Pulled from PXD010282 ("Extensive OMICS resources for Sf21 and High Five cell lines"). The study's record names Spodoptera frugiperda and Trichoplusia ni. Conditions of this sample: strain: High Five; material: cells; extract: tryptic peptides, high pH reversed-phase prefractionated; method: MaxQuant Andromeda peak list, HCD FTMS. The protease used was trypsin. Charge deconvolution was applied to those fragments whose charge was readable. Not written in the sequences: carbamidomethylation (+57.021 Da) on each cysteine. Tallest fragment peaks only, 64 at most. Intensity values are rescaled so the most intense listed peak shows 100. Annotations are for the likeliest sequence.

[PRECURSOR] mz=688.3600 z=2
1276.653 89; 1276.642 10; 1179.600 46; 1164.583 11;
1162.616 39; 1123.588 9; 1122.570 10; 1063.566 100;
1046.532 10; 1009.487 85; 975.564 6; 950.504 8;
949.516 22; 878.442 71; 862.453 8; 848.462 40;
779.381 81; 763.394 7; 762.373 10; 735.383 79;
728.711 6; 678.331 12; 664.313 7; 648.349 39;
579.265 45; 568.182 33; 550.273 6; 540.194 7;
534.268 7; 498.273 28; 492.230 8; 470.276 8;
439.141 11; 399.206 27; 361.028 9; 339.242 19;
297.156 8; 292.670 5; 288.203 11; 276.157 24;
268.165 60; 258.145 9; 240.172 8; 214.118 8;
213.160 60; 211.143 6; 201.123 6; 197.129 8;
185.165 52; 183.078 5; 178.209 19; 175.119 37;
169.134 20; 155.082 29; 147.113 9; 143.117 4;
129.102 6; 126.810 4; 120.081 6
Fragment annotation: 147.113 -> y1 +K; 276.157 -> y2 +E; 492.230 -> y4 +TD; 579.265 -> y5 +S; 678.331 -> y6 +V; 779.381 -> y7 +T; 878.442 -> y8 +V; 1009.487 -> y9 +M; 1122.570 -> y10 +L; 1179.600 -> y11 +G; 1276.642 -> y12 +P; 197.129 -> b2 +VP; 498.273 -> b5 +GLM; 129.102 -> y1-H2O; 258.145 -> y2-H2O; 169.134 -> a2; 470.276 -> a5; 268.165 -> int PGL; 399.206 -> int PGLM
Leading candidate: VPGLMVTVSTDEK (0.99)
Elemental formula: C59H102N14O21S | Theoretical neutral mass: 1374.7065 Da | Error: -0.7 ppm | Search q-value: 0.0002 | Observed mass: 1374.705 Da